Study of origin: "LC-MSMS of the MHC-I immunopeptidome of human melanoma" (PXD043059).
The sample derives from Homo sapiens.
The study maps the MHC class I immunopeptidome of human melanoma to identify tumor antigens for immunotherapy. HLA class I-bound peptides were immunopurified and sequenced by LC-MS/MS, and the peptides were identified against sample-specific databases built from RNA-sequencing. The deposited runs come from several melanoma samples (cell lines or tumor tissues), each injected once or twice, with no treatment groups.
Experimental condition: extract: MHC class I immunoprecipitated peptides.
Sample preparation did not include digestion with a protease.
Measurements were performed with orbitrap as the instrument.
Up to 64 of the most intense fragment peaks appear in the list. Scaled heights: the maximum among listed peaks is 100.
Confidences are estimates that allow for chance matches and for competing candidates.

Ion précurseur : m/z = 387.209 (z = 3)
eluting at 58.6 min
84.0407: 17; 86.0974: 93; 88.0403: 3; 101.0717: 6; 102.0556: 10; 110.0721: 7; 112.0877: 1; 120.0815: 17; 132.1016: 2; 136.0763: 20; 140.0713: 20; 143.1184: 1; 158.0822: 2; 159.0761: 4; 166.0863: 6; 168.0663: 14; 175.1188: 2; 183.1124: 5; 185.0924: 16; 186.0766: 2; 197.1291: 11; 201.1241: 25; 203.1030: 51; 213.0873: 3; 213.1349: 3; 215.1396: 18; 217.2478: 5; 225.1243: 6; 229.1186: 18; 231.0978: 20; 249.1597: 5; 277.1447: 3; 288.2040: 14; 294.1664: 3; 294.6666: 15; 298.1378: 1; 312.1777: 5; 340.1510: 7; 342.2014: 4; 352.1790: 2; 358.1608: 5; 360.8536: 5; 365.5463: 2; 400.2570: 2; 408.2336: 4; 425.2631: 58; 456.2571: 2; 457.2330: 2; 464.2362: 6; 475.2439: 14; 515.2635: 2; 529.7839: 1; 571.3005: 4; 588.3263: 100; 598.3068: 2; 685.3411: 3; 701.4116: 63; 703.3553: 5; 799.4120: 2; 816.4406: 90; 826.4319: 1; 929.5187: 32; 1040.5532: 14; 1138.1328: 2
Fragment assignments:
y4 588.3263
imm. L/I 86.0974
y6 816.4406
y5 701.4116
y3 425.2631
a2 203.1030
y7 929.5187
int LD-CO 201.1241
imm. Y 136.0763
b2 231.0978
int LD 229.1186
y4(2+) 294.6666
y8-H2O 1040.5532
y2 288.2040
imm. E 102.0556
int ELD-H2O 340.1510
imm. H 110.0721
int ELD 358.1608
y4-NH3 571.3005
int LDI 342.2014
y3-NH3 408.2336
y3(2+) 213.1349
b2-H2O 213.0873
imm. D 88.0403
int HR 294.1664
int YHR 457.2330
y6-NH3 799.4120
y1 132.1016
y7-H2O(2+) 456.2571
imm. R-NH3 112.0877
y8(2+) 529.7839
Matches:
#1 TELDIYHRI	confident
Bond coverage: 8 of 8
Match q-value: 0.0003
Source protein: Autophagy-related protein 9A (ATG9A, Q7Z3C6)
Position in protein: 204-212
Neutral mass: 1158.605 Da
Order not shown by the fragments: none